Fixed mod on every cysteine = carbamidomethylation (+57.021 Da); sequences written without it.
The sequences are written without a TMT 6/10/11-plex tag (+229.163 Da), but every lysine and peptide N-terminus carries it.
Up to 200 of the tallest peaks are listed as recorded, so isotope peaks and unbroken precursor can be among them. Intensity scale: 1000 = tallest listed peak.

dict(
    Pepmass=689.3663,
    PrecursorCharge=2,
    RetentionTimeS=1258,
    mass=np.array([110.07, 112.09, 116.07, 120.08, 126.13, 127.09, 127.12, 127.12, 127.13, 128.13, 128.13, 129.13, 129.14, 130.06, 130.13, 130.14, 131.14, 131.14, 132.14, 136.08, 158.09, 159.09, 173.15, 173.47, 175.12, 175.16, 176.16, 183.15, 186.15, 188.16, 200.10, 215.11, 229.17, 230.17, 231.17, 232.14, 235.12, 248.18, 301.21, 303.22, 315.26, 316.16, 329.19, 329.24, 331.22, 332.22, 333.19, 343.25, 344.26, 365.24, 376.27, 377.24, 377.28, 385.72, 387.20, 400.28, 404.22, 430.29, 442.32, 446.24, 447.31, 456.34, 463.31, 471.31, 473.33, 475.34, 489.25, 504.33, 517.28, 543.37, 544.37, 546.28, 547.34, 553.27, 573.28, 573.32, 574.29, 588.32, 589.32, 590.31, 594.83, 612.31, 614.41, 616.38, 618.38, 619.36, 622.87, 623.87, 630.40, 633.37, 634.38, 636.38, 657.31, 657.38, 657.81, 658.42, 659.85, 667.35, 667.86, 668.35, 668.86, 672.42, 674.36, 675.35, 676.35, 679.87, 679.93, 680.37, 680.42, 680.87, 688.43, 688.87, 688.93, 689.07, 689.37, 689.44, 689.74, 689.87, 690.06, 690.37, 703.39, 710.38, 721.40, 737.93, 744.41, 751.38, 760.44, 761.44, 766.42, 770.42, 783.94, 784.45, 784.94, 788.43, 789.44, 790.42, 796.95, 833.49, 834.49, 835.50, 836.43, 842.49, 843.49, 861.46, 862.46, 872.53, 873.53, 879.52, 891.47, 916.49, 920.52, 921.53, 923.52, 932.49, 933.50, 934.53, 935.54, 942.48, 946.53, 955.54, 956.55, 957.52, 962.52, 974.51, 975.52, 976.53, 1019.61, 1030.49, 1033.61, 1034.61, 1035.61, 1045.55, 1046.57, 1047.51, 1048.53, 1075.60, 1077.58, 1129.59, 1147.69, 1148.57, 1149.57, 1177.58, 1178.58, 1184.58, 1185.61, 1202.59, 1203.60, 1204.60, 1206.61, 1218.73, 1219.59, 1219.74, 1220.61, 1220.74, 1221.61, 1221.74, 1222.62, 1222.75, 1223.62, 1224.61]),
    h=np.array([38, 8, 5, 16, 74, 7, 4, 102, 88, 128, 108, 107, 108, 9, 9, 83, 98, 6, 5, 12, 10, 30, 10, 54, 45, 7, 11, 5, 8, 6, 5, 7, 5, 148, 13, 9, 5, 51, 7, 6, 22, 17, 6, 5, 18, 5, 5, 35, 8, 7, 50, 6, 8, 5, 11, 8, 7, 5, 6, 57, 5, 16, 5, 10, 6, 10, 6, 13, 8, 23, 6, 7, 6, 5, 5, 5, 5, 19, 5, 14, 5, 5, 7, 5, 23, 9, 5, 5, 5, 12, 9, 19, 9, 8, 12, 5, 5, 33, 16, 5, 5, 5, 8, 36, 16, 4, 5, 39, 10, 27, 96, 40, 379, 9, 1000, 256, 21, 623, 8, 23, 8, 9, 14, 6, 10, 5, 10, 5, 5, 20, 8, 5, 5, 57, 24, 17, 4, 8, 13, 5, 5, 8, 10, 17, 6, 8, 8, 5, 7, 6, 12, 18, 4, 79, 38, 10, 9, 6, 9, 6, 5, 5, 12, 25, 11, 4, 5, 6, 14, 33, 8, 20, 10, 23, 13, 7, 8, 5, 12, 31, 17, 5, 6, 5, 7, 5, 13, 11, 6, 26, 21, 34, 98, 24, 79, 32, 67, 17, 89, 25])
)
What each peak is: 175.12 -> y1+ | 232.14 -> y2+ | 333.19 -> y3+ | 404.22 -> y4+ | 590.31 -> y5+ | 703.39 -> y6+ | 790.42 -> y7+ | 861.46 -> y8+ | 932.49 -> y9+ | 1047.51 -> y10+ | 331.22 -> b1+ | 446.24 -> b2+ | 517.28 -> b3+ | 588.32 -> b4+ | 675.35 -> b5+ | 788.43 -> b6+ | 974.51 -> b7+ | 1045.55 -> b8+ | 158.09 -> y1-NH3+ | 215.11 -> y2-NH3+ | 316.16 -> y3-NH3+ | 387.20 -> y4-NH3+ | 573.28 -> y5-NH3+ | 1030.49 -> y10-NH3+ | 770.42 -> b6-H2O+ | 1185.61 -> b10-H2O+ | 303.22 -> a1+ | 760.44 -> a6+ | 680.37 -> parent-H2O++ | 689.37 -> parent++ | 112.09 -> R-NH3 immonium | 159.09 -> W immonium | 230.17 -> tag ion | 126.13 -> reporter | 127.12 -> reporter | 127.12 -> reporter | 127.13 -> reporter | 128.13 -> reporter | 128.13 -> reporter | 129.13 -> reporter | 129.14 -> reporter | 130.13 -> reporter | 130.14 -> reporter | 131.14 -> reporter | 131.14 -> reporter | 132.14 -> reporter M+1 | 231.17 -> tag ion M+1 | 332.22 -> b1+ M+1 | 589.32 -> b4+ M+1 | 676.35 -> b5+ M+1 | 680.87 -> parent-H2O++ M+1 | 689.87 -> parent++ M+1 | 690.37 -> parent++ M+2 | 761.44 -> a6+ M+1 | 789.44 -> b6+ M+1 | 862.46 -> y8+ M+1 | 933.50 -> y9+ M+1 | 975.52 -> b7+ M+1 | 976.53 -> b7+ M+2
Top candidate: TDAASIWATGR [99%]
Mods: only the fixed ones
Chemical formula: C57[13C]4H97N16[15N]O19
Calculated monoisotopic mass: 1376.7251 Da
Precursor mass error: -5.1 ppm
Matched intensity: 58%
Bonds covered: 10 of 10
Taxon: Chaetomium thermophilum

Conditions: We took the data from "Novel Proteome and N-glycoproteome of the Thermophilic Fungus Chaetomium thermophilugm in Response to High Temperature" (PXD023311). The sample analysed here came from Thermochaetoides thermophila. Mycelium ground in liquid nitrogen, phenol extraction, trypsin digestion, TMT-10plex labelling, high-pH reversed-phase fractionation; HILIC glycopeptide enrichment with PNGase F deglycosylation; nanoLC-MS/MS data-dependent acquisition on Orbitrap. The protein sample was treated with trypsin for digestion. Spectra were acquired by HCD fragmentation; the instrument was Q Exactive Plus.